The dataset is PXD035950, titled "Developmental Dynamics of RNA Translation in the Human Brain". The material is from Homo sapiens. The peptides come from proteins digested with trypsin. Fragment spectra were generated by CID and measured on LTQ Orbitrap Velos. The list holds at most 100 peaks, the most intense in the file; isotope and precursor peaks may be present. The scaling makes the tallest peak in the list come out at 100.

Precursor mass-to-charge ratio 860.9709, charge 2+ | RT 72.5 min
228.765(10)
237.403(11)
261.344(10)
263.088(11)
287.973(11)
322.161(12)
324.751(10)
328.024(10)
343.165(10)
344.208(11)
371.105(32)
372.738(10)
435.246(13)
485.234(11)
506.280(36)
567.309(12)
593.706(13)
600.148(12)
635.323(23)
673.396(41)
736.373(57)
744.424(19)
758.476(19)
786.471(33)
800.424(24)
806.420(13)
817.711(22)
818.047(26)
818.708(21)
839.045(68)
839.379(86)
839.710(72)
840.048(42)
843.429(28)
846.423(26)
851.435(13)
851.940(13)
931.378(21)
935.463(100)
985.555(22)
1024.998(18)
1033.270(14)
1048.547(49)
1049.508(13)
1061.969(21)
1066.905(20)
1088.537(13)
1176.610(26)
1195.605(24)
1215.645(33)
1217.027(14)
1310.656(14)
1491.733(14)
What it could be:
1. ILLAN[Deamidated]FLAQTEALM[Oxidation]R - 0.98
Modified residues: deamidation on N5 and oxidation on M14 | Formula: C77H129N19O23S | Theoretical neutral mass: 1719.9229 Da | Mass error: +2.5 ppm | Matched intensity: 39% | Species: Homo sapiens | Measured neutral mass: 1719.927 Da | Order not shown by the fragments: I1-A4, A8-Q9, M14-R15
Annotation:
y2 322.161
y3 435.246
y4 506.280
y5 635.323
b6 673.396
y6 736.373
b7 786.471
y7-64 800.424
y7-18 846.423
y8 935.463
b9 985.555
y9 1048.547
y10 1195.605
b11 1215.645
y11 1310.656